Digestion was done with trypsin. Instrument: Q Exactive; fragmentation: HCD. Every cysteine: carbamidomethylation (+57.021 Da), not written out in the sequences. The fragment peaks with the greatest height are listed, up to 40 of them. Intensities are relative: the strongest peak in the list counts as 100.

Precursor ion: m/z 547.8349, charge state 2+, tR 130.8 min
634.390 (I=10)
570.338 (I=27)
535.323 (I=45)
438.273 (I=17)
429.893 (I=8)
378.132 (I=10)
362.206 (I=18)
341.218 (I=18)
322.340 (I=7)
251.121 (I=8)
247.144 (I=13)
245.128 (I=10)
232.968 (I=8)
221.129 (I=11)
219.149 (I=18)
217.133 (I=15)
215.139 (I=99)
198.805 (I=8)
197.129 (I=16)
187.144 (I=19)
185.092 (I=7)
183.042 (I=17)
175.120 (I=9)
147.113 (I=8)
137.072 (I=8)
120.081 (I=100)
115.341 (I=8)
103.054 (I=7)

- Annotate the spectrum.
  120.081 is imm(F), 147.113 is y1, 187.144 is a2, 197.129 is b2-H2O, 215.139 is b2, 219.149 is FV-CO internal, 247.144 is FV internal, 341.218 is y3, 362.206 is b3, 438.273 is y4, 535.323 is y5, 634.390 is y6

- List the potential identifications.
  {"ITFVVPPPPK": 0.99}

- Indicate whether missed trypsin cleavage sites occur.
  No site was missed.

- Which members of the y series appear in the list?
  y1, y3, y4, y5 and y6.

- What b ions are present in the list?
  b2 and b3.

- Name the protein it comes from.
  tripeptidyl-peptidase II (LOC112284251, A0A2K1KCP0), residues 1138 to 1147.